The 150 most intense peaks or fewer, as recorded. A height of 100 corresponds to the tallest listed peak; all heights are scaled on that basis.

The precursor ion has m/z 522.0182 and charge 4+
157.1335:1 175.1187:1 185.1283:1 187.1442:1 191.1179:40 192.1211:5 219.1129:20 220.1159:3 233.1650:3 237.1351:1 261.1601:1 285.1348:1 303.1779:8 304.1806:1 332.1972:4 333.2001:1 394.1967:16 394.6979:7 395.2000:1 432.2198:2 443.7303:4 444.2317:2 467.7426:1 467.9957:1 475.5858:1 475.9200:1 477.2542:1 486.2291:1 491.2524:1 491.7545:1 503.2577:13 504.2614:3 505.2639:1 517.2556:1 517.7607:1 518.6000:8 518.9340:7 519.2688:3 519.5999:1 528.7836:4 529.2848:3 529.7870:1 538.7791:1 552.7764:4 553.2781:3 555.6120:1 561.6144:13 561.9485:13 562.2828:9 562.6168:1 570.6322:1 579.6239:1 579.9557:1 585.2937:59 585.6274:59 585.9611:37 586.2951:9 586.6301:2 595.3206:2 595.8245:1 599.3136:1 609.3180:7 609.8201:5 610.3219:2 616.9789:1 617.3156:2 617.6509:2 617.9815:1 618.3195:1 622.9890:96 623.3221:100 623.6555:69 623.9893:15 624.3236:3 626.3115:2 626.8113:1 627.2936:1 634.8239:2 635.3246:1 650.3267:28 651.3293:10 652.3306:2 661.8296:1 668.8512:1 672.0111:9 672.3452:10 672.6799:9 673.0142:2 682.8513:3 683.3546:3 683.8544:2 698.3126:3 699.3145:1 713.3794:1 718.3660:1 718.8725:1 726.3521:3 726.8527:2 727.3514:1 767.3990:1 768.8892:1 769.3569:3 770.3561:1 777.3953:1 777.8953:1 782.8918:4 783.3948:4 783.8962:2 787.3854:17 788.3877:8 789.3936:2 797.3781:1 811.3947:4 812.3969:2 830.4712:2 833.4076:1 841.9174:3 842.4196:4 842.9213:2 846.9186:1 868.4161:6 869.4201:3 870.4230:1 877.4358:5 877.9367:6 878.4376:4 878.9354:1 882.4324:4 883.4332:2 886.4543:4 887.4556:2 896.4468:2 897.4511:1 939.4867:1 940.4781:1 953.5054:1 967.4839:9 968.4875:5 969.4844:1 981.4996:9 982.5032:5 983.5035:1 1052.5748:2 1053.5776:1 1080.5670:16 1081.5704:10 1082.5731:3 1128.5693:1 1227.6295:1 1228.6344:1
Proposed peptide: AFLAEERPDAVVHFAEQR - 99%
Calculated mass: 2084.0439 Da
Cleavages seen: 15 of 17
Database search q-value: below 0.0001
Source protein: NAD dependent epimerase/dehydratase family protein (FEAC_10160, A0A0D8FYD1)
Position in protein: 57-74
Peaks accounted for: 175.12 = y1 | 303.18 = y2 | 432.22 = y3 | 503.26 = y4 | 650.33 = y5 | 787.39 = y6 | 394.20 = y6^2 | 886.45 = y7 | 443.73 = y7^2 | 528.78 = y9^2 | 634.82 = y11^2 | 475.59 = y12^3 | 777.40 = y13^2 | 518.60 = y13^3 | 841.92 = y14^2 | 561.61 = y14^3 | 877.44 = y15^2 | 585.29 = y15^3 | 622.99 = y16^3 | 672.01 = y17^3 | 504.26 = y17^4 | 219.11 = b2 | 332.20 = b3 | 718.37 = b13^2 | 486.23 = y4-NH3 | 626.31 = y11-NH3^2 | 768.89 = y13-NH3^2 | 833.41 = y14-NH3^2 | 191.12 = a2 | 517.76 = precursor-NH3^4 | 157.13 = int. LA-CO | 185.13 = int. LA | 233.17 = int. FL-CO | 237.14 = int. VH | 261.16 = int. FL | 285.13 = int. HF | 192.12 = a2+i | 220.12 = b2+i | 304.18 = y2+i | 333.20 = b3+i | 394.70 = y6^2+i | 395.20 = y6^2+2i | 444.23 = y7^2+i | 475.92 = y12^3+i | 518.93 = y13^3+i | 519.27 = y13^3+2i | 519.60 = y13^3+3i | 529.28 = y9^2+i | 529.79 = y9^2+2i | 561.95 = y14^3+i | 562.28 = y14^3+2i | 562.62 = y14^3+3i | 585.63 = y15^3+i | 585.96 = y15^3+2i | 586.30 = y15^3+3i | 623.32 = y16^3+i | 623.66 = y16^3+2i | 623.99 = y16^3+3i | 626.81 = y11-NH3^2+i | 635.32 = y11^2+i | 651.33 = y5+i | 652.33 = y5+2i | 672.35 = y17^3+i | 672.68 = y17^3+2i | 673.01 = y17^3+3i | 718.87 = b13^2+i | 777.90 = y13^2+i | 788.39 = y6+i | 789.39 = y6+2i | 842.42 = y14^2+i | 842.92 = y14^2+2i | 877.94 = y15^2+i | 878.44 = y15^2+2i | 878.94 = y15^2+3i | 887.46 = y7+i

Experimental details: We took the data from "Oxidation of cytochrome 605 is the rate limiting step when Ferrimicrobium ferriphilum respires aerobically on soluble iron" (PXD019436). Source species: Ferrimicrobium acidiphilum DSM 19497. Sample details: strain: DSM 19497; material: cells. Enzyme: trypsin. MS/MS on Orbitrap Fusion, fragmentation by HCD.